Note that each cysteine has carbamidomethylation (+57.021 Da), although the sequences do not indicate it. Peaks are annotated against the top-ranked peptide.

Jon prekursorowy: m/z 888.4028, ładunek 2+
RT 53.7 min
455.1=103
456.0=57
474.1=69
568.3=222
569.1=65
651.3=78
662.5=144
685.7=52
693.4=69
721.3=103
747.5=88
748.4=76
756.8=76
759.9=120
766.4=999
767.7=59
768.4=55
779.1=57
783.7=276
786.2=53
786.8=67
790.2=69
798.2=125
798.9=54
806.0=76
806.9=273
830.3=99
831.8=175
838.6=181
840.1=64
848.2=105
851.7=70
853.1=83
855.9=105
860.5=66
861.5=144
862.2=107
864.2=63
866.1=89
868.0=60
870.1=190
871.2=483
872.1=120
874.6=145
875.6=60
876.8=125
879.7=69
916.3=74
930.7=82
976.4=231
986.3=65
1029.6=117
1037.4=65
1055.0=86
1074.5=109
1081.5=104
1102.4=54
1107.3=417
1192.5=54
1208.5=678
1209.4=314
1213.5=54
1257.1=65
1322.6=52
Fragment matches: y7 = 747.5 | y8 +N = 861.5 | y9 +D = 976.4 | y10 +M = 1107.3 | y11 +T = 1208.5 | y14^2 +PLI = 766.4 | b4 = 455.1 | b5 +I = 568.3 | b9 = 1029.6 | b6-18 = 651.3 | b5+i = 569.1 | y11+i = 1209.4
Candidate: DEPLITMDNPEDTGTK (confidence 0.90)
Elemental formula: C73H118N18O31S
Intensity explained: 40%
Observed mass: 1774.791 Da

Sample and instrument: Digestion protease: trypsin. The fragmentation method was CID. Fragments were measured at unit resolution, so match them within 0.5 m/z.